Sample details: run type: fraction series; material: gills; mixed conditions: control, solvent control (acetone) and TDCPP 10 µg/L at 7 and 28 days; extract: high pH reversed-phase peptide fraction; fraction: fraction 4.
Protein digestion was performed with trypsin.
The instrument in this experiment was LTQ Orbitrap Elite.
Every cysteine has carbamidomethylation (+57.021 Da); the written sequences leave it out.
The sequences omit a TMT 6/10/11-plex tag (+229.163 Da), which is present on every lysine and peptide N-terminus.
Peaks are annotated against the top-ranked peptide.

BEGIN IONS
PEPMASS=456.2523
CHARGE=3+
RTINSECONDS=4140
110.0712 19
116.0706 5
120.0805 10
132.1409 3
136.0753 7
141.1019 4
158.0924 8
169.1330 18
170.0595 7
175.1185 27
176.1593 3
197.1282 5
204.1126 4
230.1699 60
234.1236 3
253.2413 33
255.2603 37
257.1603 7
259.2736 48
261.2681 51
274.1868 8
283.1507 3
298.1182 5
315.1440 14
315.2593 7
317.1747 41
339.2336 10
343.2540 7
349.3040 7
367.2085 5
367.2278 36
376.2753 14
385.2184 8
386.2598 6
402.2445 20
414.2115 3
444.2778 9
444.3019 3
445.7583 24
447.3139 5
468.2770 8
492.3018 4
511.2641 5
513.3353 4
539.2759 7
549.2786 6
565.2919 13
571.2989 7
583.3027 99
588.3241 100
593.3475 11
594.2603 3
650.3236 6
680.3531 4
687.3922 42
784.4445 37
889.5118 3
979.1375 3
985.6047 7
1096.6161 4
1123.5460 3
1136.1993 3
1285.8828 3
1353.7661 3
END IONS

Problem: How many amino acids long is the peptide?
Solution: Length: 9 residues.

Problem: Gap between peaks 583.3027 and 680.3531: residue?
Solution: A difference of 97.0504 is observed; it matches proline (P), residue mass 97.0528.

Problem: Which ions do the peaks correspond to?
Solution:
y1 +R 175.1185
y2 +V 274.1868
y3 +Q 402.2445
y4 +W 588.3241
y5 +V 687.3922
y6 +P 784.4445
b1 +H 367.2278
b2 +T 468.2770
b3 +D 583.3027
b4 +P 680.3531
y1-NH3 158.0924
y2-NH3 257.1603
y3-NH3 385.2184
y4-NH3 571.2989
b3-H2O 565.2919
b3-H2O++ 283.1507
a1 339.2336
int PV-CO 169.1330
int PV 197.1282
int WQ 315.1440
int VWQ 414.2115
int PVWQ 511.2641
imm H 110.0712
cleaved tag 230.1699

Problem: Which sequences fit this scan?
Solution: HTDPVWQVR
ID confidence: confident, 99%
Other contenders: n/a

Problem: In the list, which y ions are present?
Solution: y1, y2, y3, y4, y5 and y6.